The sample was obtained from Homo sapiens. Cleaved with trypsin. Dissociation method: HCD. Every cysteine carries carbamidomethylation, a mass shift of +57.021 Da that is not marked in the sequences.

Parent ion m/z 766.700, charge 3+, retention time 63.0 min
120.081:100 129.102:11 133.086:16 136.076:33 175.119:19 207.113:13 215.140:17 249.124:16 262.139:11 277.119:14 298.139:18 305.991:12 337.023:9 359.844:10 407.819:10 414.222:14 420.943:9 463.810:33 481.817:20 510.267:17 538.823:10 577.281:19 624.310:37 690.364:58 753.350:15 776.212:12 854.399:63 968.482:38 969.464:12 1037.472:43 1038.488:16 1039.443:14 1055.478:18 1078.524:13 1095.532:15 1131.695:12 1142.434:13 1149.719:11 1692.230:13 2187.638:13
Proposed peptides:
- [Acetyl]-GMLAYLYDSFQLTENSFTR - 90%
Modifications: acetylation on the N-terminus; Elemental formula: C104H152N24O33S; Monoisotopic mass: 2297.0674 Da; Explained intensity: 38%; Bonds covered: 6 of 18; Measured neutral mass: 2297.078 Da; Stretches of unproven order: G1-Y7, D8-F10, Q11-T13, S16-T18
Fragment matches: y1 (175.119), y4 (510.267), y5 (624.310), y6 (753.350), y9 (1095.532), b7 (854.399), y9-NH3 (1078.524), y16-NH3²⁺ (969.464), imm F (120.081), imm Y (136.076)